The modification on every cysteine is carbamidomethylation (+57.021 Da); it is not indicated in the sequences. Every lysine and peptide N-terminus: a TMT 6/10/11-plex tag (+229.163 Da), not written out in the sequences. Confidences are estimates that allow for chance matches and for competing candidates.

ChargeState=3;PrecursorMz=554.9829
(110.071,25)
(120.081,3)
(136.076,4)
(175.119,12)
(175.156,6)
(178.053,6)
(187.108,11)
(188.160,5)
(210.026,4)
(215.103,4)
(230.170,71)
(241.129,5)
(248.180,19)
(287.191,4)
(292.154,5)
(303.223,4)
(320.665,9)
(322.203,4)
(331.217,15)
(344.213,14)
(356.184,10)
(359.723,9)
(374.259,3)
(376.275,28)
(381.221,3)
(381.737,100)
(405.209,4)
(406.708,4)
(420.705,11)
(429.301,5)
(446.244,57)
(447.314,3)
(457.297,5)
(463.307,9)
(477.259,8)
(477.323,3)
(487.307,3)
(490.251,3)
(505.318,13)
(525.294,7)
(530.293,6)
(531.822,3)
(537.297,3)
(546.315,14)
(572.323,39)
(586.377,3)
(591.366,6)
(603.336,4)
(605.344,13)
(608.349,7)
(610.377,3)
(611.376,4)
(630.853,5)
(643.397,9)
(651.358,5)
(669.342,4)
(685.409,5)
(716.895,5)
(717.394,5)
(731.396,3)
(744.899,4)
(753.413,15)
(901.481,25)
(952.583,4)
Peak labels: 376.275 y1 +K; 505.318 y2 +E; 381.737 y4(2+) +TR; 546.315 y7(2+) +ITD; 344.213 b1 +N; 457.297 b2 +L; 572.323 b3 +D; 685.409 b4 +I; 901.481 b6 +TD; 487.307 y2-H2O; 429.301 a2; 230.170 cleaved tag
Sequence: NLDITDTREK (prob. 0.90)
Elemental formula: C65[13C]8H125N17[15N]2O24
Calculated monoisotopic mass: 1661.9354 Da
Precursor error: -5.1 ppm
Intensity explained: 45%
Backbone bonds with an ion: 7 of 9
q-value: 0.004
Residues the ladder does not order: T5-D6, T7-R8

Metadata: Digested with trypsin.